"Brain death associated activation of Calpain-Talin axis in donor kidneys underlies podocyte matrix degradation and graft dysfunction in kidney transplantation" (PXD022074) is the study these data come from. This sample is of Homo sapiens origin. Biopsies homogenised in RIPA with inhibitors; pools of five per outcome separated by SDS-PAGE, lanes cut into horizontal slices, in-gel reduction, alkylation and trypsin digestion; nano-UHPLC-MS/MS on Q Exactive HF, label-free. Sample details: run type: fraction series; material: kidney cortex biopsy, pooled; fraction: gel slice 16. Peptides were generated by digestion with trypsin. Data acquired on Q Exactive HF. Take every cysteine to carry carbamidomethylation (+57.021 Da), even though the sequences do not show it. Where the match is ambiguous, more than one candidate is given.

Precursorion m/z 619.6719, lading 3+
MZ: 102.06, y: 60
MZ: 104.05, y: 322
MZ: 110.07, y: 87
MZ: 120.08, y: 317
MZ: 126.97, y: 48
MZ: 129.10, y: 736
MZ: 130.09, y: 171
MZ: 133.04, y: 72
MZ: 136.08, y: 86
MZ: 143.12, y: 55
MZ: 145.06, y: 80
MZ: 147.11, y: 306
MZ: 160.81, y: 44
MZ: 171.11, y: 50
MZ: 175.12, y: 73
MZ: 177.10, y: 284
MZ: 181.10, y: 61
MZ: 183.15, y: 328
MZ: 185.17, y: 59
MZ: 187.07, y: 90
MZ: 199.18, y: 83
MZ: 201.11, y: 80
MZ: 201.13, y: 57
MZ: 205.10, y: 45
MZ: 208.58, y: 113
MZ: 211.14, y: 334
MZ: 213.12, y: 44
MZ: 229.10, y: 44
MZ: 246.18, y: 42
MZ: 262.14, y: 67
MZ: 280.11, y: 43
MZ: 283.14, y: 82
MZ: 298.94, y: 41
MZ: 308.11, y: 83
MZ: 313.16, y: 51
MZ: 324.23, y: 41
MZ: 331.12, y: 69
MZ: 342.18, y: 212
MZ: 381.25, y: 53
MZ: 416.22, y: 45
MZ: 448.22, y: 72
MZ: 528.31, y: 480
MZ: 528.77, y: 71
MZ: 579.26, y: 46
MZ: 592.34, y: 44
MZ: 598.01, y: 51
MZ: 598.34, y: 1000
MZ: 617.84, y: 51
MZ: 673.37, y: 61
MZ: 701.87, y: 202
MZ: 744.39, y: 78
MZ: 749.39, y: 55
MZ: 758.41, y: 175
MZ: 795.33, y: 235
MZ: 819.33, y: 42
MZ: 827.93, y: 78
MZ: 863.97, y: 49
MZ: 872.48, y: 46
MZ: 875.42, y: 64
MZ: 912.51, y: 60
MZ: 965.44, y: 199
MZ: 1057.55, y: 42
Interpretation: MPLIGLGTW(ox)KSEPGQVK, 70%
Measured neutral mass: 1855.994 Da
Annotated peaks:
  102.06 imm E
  104.05 imm M
  129.10 y1-H2O
  130.09 y1-NH3
  147.11 y1
  201.11 a2
  229.10 b2
  246.18 y2
  283.14 int(PGQ)
  324.23 int(PLI)
  342.18 b3
  528.31 y5
  528.77 y9-H2O 2+
  673.37 y12 2+
  701.87 y13 2+
  744.39 y7
  749.39 y14-H2O 2+
  758.41 y14 2+
  872.48 y8
  1057.55 y9-NH3